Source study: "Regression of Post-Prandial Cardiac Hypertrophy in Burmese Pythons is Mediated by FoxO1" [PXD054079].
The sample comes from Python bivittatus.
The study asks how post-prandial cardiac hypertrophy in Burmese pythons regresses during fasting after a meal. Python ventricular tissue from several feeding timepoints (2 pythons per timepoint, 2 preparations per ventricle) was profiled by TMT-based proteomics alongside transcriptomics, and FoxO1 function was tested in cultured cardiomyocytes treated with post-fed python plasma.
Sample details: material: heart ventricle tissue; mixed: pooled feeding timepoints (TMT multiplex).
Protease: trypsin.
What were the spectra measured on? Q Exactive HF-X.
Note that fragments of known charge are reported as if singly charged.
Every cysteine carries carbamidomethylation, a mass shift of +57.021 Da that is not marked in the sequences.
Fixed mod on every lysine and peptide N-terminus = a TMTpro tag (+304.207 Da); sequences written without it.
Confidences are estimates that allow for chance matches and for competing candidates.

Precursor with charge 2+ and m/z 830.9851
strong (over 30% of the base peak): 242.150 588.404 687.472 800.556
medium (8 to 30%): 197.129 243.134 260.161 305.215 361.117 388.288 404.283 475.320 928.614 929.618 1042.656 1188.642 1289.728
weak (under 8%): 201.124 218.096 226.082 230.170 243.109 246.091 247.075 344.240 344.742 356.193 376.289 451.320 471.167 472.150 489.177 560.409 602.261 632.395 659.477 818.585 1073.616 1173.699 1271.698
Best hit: VAIVLQNMDIQI, high
Modifications: only the fixed ones; Theoretical neutral mass: 1659.9554 Da; Intensity explained: 80%; Backbone bonds with an ion: 9 of 11; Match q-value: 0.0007; Protein: 1,4-alpha-glucan-branching enzyme-like (LOC103054599, A0A9F2R3F0); Position in protein: 173-184; Organism: Python bivittatus; Neutral mass: 1659.956 Da; Stretches of unproven order: D9-I10, Q11-I12
Assignments: int. NM-CO 218.096 | y2-H2O 242.150 | int. QN 243.109 | y2-NH3 243.134 | int. NM 246.091 | int. MD 247.075 | y2 260.161 | cleaved tag 305.215 | int. LQN 356.193 | int. NMD 361.117 | a1 376.289 | b1 404.283 | b2 475.320 | int. QNMD 489.177 | a3 560.409 | b3 588.404 | a4 659.477 | b4 687.472 | b5 800.556 | b6 928.614 | b7 1042.656 | b8 1173.699 | b9-NH3 1271.698